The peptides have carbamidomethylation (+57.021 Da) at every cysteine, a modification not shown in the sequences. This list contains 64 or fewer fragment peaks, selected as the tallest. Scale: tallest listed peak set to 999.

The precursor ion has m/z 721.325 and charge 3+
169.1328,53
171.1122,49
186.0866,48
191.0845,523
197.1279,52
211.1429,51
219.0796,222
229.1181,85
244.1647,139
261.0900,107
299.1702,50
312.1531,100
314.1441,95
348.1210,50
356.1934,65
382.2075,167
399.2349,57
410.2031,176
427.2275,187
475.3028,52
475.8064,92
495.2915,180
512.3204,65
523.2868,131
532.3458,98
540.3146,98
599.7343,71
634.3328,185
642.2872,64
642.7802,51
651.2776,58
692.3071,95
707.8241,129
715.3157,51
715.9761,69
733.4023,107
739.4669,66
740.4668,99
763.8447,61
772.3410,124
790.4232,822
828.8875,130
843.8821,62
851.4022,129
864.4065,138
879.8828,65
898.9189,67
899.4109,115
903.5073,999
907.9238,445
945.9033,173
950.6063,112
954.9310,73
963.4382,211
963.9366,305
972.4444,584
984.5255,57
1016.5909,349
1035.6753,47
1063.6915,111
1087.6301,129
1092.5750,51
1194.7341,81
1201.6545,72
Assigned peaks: none
Suggested sequence: unknown
Neutral mass: 2160.953 Da

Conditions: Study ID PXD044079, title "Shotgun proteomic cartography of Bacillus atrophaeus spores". The sample was taken from Bacillus atrophaeus ATCC 9372. Recorded for this sample: strain: ATCC 9372; material: spores; extract: SDS-PAGE single band, trypsin digest. enzyme=trypsin. The instrument used was Q Exactive HF.